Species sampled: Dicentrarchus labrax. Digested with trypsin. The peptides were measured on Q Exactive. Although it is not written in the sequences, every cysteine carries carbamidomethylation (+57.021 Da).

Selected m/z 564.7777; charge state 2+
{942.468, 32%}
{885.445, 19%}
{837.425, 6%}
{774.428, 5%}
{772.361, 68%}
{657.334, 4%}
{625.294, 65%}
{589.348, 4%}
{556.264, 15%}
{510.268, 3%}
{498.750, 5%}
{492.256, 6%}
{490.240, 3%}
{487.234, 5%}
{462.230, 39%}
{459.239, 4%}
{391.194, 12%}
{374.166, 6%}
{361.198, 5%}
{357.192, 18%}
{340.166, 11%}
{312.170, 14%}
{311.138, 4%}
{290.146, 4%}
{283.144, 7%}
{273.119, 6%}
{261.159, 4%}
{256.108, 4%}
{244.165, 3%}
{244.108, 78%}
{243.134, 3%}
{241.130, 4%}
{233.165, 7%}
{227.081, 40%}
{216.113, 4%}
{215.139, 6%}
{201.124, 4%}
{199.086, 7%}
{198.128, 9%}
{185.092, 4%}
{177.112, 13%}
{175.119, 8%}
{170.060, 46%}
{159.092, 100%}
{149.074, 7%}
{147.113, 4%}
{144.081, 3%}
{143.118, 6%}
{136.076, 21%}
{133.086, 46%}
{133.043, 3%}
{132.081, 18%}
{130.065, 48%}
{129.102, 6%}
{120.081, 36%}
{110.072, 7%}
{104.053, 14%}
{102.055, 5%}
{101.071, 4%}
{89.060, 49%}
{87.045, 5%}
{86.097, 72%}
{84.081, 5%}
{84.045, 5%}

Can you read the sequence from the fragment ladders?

Precursor at m/z 564.7777 and 2+, hence neutral mass 1127.541 Da.

Beginning at water plus a proton (19.018), read the y ions from the C-terminus:
y2 290.146: +271.128 = perhaps D + R (order unknown)
y3 391.194: +101.048 = T
y4 462.230: +71.036 = A
y5 625.294: +163.064 = Y
y6 772.361: +147.067 = F
y7 885.445: +113.084 = L/I
y8 942.468: +57.023 = G
MH+ exceeds the last y ion by 186.08, corresponding to W

b series, read from the N-terminus, starting from a proton (1.007):
b2 244.108: +243.101 = perhaps D + Q, or E + N, or G + W (order unknown)
b3 357.192: +113.084 = L/I

Sequence with mass gaps: WGLFYAT<271.128>. L = Leu or Ile.

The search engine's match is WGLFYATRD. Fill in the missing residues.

The gap of 271.128 is RD, calculated 271.128.
The peptide's calculated mass is 1127.540 Da.

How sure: confident, 99%
Matched peaks: y2+ at 290.146 | y3+ at 391.194 | y4+ at 462.230 | y5+ at 625.294 | y6+ at 772.361 | y7+ at 885.445 | y8+ at 942.468 | b2+ at 244.108 | b3+ at 357.192 | y2-NH3+ at 273.119 | y3-NH3+ at 374.166 | a2+ at 216.113 | p-NH3++ at 556.264 | int. LF-CO at 233.165 | int. LF at 261.159 | int. FY-CO at 283.144 | int. FY at 311.138 | int. YATR at 492.256 | imm(L/I) at 86.097 | imm(F) at 120.081 | imm(Y) at 136.076 | imm(W) at 159.092